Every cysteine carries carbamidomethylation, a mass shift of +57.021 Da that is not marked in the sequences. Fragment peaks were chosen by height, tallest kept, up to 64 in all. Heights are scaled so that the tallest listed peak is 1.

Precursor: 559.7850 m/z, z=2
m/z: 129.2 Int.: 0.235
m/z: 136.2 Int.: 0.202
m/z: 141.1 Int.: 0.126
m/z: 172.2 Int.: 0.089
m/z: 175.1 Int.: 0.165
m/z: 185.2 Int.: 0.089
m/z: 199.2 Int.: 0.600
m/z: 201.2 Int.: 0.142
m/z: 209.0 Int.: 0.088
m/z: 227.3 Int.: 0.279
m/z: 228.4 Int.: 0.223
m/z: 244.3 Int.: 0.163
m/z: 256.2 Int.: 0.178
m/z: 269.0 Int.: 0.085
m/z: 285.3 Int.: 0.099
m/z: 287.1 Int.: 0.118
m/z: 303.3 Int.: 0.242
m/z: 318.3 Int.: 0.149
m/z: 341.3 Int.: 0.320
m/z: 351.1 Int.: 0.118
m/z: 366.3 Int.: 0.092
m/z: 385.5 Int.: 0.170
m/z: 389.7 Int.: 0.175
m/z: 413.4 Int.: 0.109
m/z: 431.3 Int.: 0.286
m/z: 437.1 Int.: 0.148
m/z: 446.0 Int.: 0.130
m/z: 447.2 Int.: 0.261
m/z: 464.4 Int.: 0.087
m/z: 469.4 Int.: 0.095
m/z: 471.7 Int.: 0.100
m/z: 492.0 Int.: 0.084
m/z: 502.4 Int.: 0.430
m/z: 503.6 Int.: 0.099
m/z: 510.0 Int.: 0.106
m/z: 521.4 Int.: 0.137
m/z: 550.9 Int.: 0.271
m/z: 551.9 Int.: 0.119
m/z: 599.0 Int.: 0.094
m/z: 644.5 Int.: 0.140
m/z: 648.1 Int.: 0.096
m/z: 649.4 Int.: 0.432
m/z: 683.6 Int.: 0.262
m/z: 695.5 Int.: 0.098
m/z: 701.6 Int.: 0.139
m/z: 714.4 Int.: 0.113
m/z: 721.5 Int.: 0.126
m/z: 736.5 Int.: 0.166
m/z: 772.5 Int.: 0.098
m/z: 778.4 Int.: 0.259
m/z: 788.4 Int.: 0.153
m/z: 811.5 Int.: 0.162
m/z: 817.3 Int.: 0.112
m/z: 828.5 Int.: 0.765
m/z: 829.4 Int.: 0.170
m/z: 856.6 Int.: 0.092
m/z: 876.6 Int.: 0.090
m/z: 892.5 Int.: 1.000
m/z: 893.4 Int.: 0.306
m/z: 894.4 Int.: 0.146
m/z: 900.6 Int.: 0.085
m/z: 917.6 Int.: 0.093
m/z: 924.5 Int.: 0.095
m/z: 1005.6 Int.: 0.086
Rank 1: LLNEM(+15.99)AQQR
Assignment confidence: 99%
PTMs: oxidation on M5
Theoretical neutral mass: 1117.5550 Da
Precursor mass error: +0.4 ppm
Matched intensity: 40%
Bonds covered: 8 of 8
Order not fixed by the main ion series: none
Marked peaks: y1 = 175.1 | y2 = 303.3 | y3 = 431.3 | y4 = 502.4 | y5 = 649.4 | y6 = 778.4 | y7 = 892.5 | y8 = 1005.6 | b2 = 227.3 | b3 = 341.3 | y2-H2O = 285.3 | a2 = 199.2 | precursor-H2O²⁺ = 550.9 | y7 iso1 = 893.4

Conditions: Cleaved with trypsin. Fragmentation by HCD. Low-resolution MS/MS; allow 0.5 m/z on fragment masses.